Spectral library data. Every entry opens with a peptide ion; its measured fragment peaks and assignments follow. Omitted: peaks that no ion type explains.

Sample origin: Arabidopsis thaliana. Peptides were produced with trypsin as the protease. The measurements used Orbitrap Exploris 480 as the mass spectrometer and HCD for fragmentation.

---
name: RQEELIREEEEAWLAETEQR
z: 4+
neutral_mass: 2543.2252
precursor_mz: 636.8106
mz_array: [159.092, 175.120, 286.152, 303.178, 432.221, 533.269, 644.303, 656.827, 662.312, 715.338, 721.352, 733.350, 748.362, 756.870, 846.434, 849.911, 906.455, 941.966]
intensity_array: [597, 116, 47, 115, 79, 240, 61, 84, 334, 49, 432, 719, 41, 999, 173, 799, 199, 90]
label: ["W immonium", "y1", "y2-NH3", "y2", "y3", "y4", "y5-H2O", "b10++", "y5", "y6-H2O", "b11++", "y6", "b12-NH3++", "b12++", "y7", "b13++", "b14++", "b15++"]
Chance of being right: 0.99

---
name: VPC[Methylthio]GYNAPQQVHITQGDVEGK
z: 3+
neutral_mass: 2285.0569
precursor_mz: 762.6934
mz_array: [129.103, 136.076, 147.114, 169.134, 197.129, 204.135, 304.079, 315.167, 354.180, 432.246, 453.244, 652.227, 729.673, 732.358, 751.290, 768.396, 803.917, 833.403, 946.486, 970.976, 971.483, 1045.478, 1045.979, 1083.549, 1310.670, 1535.783]
intensity_array: [533, 278, 420, 359, 313, 847, 302, 224, 232, 246, 234, 188, 734, 277, 287, 999, 457, 677, 501, 294, 467, 323, 451, 694, 193, 301]
label: ["y1-H2O", "Y immonium", "y1", "a2", "b2", "y2", "internal PC[Methylthio]G", "y3-H2O", "internal PQQ", "y4", "internal PQQV", "internal PC[Methylthio]GYNA", "y20+++", "y7", "b7", "y14++", "y15++", "y8", "y9", "y18++", "y18++ iso1", "y19++", "y19++ iso1", "y10", "y12", "y14"]
Chance of being right: 0.99